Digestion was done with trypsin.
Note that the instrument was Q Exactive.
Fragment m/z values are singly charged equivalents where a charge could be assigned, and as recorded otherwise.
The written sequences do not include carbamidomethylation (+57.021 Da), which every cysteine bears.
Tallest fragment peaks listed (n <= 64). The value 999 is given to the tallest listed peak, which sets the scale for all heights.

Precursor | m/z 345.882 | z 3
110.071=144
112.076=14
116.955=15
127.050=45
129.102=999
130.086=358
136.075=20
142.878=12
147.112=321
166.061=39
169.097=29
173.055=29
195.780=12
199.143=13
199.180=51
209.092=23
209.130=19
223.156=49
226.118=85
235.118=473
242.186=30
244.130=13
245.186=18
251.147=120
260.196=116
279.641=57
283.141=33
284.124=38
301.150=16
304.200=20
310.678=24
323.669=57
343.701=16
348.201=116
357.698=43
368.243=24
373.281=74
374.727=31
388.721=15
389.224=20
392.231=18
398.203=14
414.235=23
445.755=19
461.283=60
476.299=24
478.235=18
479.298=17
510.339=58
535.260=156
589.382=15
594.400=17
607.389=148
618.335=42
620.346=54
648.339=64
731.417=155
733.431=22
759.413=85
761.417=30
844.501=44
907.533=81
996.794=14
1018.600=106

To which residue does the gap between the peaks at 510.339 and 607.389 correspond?
Between the peaks lies a gap of 97.050, matching proline (P), for which the residue mass is 97.053.

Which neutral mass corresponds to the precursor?
The expression (m/z − 1.00728) × 3 evaluates to 1034.624 Da.

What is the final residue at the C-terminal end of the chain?
That is lysine (K).

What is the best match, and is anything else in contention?
1. KGDKPHLLK (confidence 0.99)

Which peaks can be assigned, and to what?
immonium H at 110.071; y1-18 at 129.102; y1-17 at 130.086; y1 at 147.112; b2-17 at 169.097; y2-18 at 242.186; y2 at 260.196; b3-18 at 283.141; b3-17 at 284.124; b3 at 301.150; y5^2 at 304.200; b6-17^2 at 323.669; int(PHL) at 348.201; y6^2 at 368.243; y3 at 373.281; b7^2 at 388.721; int(GDKP) at 398.203; y8-17^2 at 445.755; int(PHLL) at 461.283; int(KPHL) at 476.299; y4 at 510.339; y5 at 607.389; b7-17 at 759.413; y8 at 907.533

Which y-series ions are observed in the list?
y1, y2, y3, y4, y5, y6 and y8.